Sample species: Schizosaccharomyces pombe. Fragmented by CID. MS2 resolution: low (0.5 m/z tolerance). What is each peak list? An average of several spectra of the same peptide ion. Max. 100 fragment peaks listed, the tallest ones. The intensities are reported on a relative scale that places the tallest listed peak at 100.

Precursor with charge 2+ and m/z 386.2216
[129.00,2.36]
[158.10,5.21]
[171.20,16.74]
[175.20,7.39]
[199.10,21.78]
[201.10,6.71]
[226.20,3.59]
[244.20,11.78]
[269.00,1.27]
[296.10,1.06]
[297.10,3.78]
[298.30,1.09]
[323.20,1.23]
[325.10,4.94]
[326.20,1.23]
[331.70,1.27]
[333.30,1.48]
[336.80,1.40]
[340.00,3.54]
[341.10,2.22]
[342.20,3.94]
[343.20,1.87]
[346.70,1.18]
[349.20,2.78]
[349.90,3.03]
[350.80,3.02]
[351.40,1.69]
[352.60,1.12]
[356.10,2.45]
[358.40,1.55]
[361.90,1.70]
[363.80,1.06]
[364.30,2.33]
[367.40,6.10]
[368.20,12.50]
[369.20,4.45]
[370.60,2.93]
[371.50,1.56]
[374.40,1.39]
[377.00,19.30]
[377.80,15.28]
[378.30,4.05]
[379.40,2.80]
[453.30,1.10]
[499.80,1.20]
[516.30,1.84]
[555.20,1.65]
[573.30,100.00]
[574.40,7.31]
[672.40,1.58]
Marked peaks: 244.20 [y2 +PK], 573.30 [y6], 199.10 [b2 +VV], 226.20 [y2-18], 171.20 [a2], 377.00 [p-18(2+)], 574.40 [y6+i]
Peptide candidates:
* VVGGTNPK - firm
Intensity explained: 58%